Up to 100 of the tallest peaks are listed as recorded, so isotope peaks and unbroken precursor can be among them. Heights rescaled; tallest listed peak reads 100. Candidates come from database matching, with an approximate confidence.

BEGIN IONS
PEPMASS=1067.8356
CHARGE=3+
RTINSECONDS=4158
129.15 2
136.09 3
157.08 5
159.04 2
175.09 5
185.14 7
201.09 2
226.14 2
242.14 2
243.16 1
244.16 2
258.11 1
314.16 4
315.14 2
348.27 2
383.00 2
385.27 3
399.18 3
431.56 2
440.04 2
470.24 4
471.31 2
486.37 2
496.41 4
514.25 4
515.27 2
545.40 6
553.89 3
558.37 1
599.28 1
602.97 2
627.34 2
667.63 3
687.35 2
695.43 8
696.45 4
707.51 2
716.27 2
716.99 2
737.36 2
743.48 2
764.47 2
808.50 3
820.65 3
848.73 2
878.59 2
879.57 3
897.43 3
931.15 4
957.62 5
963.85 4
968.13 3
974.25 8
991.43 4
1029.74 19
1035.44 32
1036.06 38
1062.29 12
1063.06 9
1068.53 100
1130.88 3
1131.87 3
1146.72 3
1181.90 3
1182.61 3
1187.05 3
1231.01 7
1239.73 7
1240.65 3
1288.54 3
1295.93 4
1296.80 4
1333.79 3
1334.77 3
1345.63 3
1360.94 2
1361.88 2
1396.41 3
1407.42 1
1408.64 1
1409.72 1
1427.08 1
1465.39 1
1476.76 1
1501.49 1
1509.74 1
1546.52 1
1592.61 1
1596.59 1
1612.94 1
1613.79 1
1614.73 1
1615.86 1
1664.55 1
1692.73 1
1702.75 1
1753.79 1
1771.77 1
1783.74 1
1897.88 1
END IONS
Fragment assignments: y1 at 175.09, y3 at 399.18, y4 at 470.24, y6 at 695.43, y6²⁺ at 348.27, y9²⁺ at 545.40, y10²⁺ at 602.97, y12²⁺ at 716.27, y19²⁺ at 1130.88, y21²⁺ at 1231.01, y22²⁺ at 1288.54, b2 at 185.14, b3 at 314.16, b4 at 385.27, b5 at 514.25, b6 at 627.34, y7-H3PO4 at 764.47, y7-H3PO4²⁺ at 383.00, y9-H3PO4²⁺ at 496.41, y10-H3PO4²⁺ at 553.89, y12-H3PO4 at 1333.79, y12-H3PO4²⁺ at 667.63, y21-H3PO4²⁺ at 1181.90, y23-H3PO4²⁺ at 1295.93, b27-H3PO4²⁺ at 1465.39, parent-H3PO4³⁺ at 1035.44, y4+i at 471.31, b5+i at 515.27, y6+i at 696.45, y12-H3PO4+i at 1334.77
Best candidate: ALEAELDAQHLSETFDNIDNLS[+79.9663]PKASHR, 0.98
PTMs: phosphorylation on S22 | Molecular formula: C133H210N39O51P | Monoisotopic mass: 3200.4776 Da | Error: +2.3 ppm | Bond coverage: 14 of 27 | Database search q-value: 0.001 | Protein: Adenomatous polyposis coli protein (Apc, Q61315) | Location: 757-784 | Protein's organism: Mus musculus | Precursor neutral mass: 3200.485 Da | Order not shown by the fragments: A1-L2, A8-Q9, H10-D16, N17-I18, N20-S22, P23-K24, S26-H27

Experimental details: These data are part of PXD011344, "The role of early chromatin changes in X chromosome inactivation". This one is from Mus musculus. Experimental condition: strain: TX1072 female embryonic stem cell line or derived clone; material: embryonic stem cell nuclear extract; extract: anti-FLAG immunoprecipitation, on-bead digest. Digest: trypsin. Spectra were acquired by HCD fragmentation; the instrument was Orbitrap Fusion. MS2 resolution: low (0.5 m/z tolerance).